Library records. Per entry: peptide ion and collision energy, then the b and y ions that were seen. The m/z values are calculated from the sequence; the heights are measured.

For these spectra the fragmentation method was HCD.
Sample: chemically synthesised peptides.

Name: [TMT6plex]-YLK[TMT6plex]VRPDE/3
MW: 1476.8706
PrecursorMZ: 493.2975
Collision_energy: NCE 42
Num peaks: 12
148.0604 5 y1
263.0874 9 y2
360.1401 26 y3
393.2336 32 b1
432.2914 100 b3++
481.8256 34 b4++
486.7874 5 y6++
506.3176 12 b2
516.2413 5 y4
543.3295 11 y7++
559.8762 3 b5++
615.3097 7 y5

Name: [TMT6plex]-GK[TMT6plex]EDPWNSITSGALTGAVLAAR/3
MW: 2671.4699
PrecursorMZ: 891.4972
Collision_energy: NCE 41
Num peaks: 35
175.1190 13 y1
246.1561 1 y2
287.1917 1 b1
317.1932 2 y3
322.7284 1 b2++
387.2497 3 b3++
430.2773 2 y4
444.7632 100 b4++
493.2896 2 b5++
529.3456 2 y5
586.3292 5 b6++
600.3828 2 y6
643.3507 16 b7++
644.4496 1 b2
657.4042 6 y7
686.8667 11 b8++
743.4088 3 b9++
758.4519 7 y8
773.4922 2 b3
793.9326 2 b10++
865.9594 1 b12++
871.5359 5 y9
888.5191 17 b4
901.4779 3 b13++
942.5731 3 y10
985.5718 1 b5
999.5945 6 y11
1086.6266 9 y12
1171.6511 1 b6
1187.6743 13 y13
1300.7583 3 y14
1372.7262 1 b8
1387.7904 3 y15
1501.8333 1 y16
1784.9653 2 y18

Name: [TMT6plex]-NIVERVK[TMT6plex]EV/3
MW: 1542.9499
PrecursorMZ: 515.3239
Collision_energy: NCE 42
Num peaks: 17
118.0863 5 y1
344.2131 61 b1
421.2583 21 b5++
430.2818 24 y5++
457.2972 100 b2
470.7925 2 b6++
494.8031 8 y6++
544.3373 11 y7++
556.3656 51 b3
600.8793 12 y8++
604.3867 48 y3
685.4082 54 b4
703.4551 31 y4
841.5093 2 b5
940.5778 5 b6
988.5989 2 y6
1087.6672 2 y7

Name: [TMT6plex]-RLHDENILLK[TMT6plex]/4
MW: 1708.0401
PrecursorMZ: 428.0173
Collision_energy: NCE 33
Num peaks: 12
245.1835 1 y2++
318.7108 1 b3++
332.1805 1 b6+++
376.2242 9 b4++
376.2757 27 y1
440.7455 10 b5++
489.3598 52 y2
497.7670 100 b6++
554.3090 24 b7++
602.4438 5 y3
610.8511 3 b8++
994.5267 3 b6

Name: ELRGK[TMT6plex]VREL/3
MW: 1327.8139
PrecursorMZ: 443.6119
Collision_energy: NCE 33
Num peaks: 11
132.1019 12 y1
243.1339 20 b2
399.2350 10 b3
407.2608 7 b5++
417.2456 15 y3
437.2896 17 y5++
456.7950 20 b6++
465.8003 100 y6++
516.3140 12 y4
534.8456 5 b7++
543.8509 5 y7++

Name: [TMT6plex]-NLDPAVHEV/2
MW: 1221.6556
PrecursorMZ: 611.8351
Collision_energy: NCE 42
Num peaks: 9
344.2131 18 b1
384.1878 16 y3
457.2972 14 b2
488.7743 1 b7++
572.3242 100 b3
651.3461 2 y6
669.3769 10 b4
740.4140 54 b5
839.4824 20 b6

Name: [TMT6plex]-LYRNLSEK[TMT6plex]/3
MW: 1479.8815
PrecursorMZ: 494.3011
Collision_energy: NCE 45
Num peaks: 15
253.1628 3 y2++
331.7130 18 b3++
343.2543 48 b1
376.2757 100 y1
388.7345 6 b4++
488.7925 3 b6++
505.3183 32 y2
506.3176 35 b2
553.3138 4 b7++
592.3503 45 y3
705.4344 14 y4
776.4617 3 b4
819.4774 8 y5
889.5457 4 b5
1105.6204 4 b7

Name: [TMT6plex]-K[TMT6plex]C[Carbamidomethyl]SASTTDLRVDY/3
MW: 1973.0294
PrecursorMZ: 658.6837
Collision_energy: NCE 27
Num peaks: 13
182.0812 2 y1
294.2177 1 b1++
297.1081 1 y2
374.2330 1 b2++
417.7490 3 b3++
453.2676 3 b4++
496.7836 2 b5++
547.3074 3 b6++
597.8313 2 b7++
655.3447 100 b8++
665.3617 40 y5
711.8868 1 b9++
1069.5160 1 y9

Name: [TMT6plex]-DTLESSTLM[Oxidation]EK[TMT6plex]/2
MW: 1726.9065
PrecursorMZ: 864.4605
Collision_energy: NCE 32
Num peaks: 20
345.1971 73 b1
376.2757 82 y1
446.2448 46 b2
505.3183 39 y2
559.3289 50 b3
652.3537 20 y3
688.3715 100 b4
765.4378 10 y4
775.4035 38 b5
862.4355 24 b6
866.4855 11 y5
953.5175 14 y6
963.4832 31 b7
1040.5496 31 y7
1076.5673 37 b8
1169.5922 19 y8
1223.6027 10 b9
1282.6761 9 y9
1352.6453 16 b10
1383.7239 14 y10

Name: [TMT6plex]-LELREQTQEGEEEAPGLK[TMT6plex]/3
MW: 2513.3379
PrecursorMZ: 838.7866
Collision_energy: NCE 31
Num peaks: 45
322.2206 28 y4++
343.2543 6 b1
357.7392 5 y5++
371.2447 3 b4++
376.2757 23 y1
435.7660 4 b5++
472.2969 11 b2
489.3598 6 y2
499.7953 2 b6++
546.3813 14 y3
550.3191 2 b7++
585.3809 2 b3
614.3484 7 b8++
643.4340 100 y4
678.8697 20 b9++
707.3804 4 b10++
714.4711 25 y5
741.4821 1 b4
758.8882 1 y12++
771.9017 19 b11++
836.4230 22 b12++
843.5137 10 y6
870.5247 1 b5
887.4388 8 y14++
900.9443 52 b13++
936.4628 53 b14++
965.4894 2 y15++
972.5563 8 y7
984.9893 1 b15++
998.5832 2 b6
1013.4999 5 b16++
1022.0314 9 y16++
1070.0420 4 b17++
1086.5527 4 y17++
1099.6309 1 b7
1101.5989 2 y8
1158.6204 9 y9
1227.6895 1 b8
1287.6630 2 y10
1356.7321 2 b9
1415.7216 1 y11
1542.7961 1 b11
1644.8278 1 y13
1800.8813 3 b13
1871.9185 3 b14

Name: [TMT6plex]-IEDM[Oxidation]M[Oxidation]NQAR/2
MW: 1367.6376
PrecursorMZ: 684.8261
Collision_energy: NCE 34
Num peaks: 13
175.1190 29 y1
246.1561 5 y2
343.2543 28 b1
374.2146 4 y3
472.2969 17 b2
488.2576 8 y4
587.3238 100 b3
635.2930 6 y5
734.3592 7 b4
782.3284 19 y6
881.3946 4 b5
897.3553 3 y7
1026.3979 7 y8